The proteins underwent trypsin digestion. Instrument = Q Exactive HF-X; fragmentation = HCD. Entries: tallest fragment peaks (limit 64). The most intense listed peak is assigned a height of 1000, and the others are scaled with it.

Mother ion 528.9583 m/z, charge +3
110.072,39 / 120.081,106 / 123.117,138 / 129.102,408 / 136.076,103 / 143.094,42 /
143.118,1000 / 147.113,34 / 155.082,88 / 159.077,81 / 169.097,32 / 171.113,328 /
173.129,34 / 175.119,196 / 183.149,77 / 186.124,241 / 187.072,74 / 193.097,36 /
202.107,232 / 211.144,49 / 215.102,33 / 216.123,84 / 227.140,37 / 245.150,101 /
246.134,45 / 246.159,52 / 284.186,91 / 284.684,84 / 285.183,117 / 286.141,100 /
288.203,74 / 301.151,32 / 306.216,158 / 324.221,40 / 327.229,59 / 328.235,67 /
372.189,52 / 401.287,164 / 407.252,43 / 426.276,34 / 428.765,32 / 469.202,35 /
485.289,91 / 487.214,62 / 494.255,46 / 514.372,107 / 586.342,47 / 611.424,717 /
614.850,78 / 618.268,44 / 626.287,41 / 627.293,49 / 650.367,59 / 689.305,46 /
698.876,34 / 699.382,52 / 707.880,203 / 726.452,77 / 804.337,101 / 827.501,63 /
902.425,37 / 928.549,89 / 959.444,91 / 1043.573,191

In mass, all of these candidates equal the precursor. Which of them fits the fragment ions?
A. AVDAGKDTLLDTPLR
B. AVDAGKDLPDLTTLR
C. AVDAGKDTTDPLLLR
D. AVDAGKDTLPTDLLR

Best fit: C
Matched b and y ions by option: 11 for A, 10 for B, 16 for C and 12 for D.

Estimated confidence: firm
Marked peaks: 175.119 [y1]; 288.203 [y2]; 401.287 [y3]; 514.372 [y4]; 611.424 [y5]; 306.216 [y5++]; 726.452 [y6]; 827.501 [y7]; 928.549 [y8]; 1043.573 [y9]; 586.342 [y10++]; 614.850 [y11++]; 650.367 [y12++]; 707.880 [y13++]; 171.113 [b2]; 286.141 [b3]; 698.876 [y13-H2O++]; 143.118 [a2]; 159.077 [int. DA-CO]; 183.149 [int. PL-CO]; 186.124 [int. GK]; 187.072 [int. DA]; 211.144 [int. PL]; 215.102 [int. VD]; 301.151 [int. GKD]; 372.189 [int. DAGK]; 699.382 [y13-H2O++ 13C]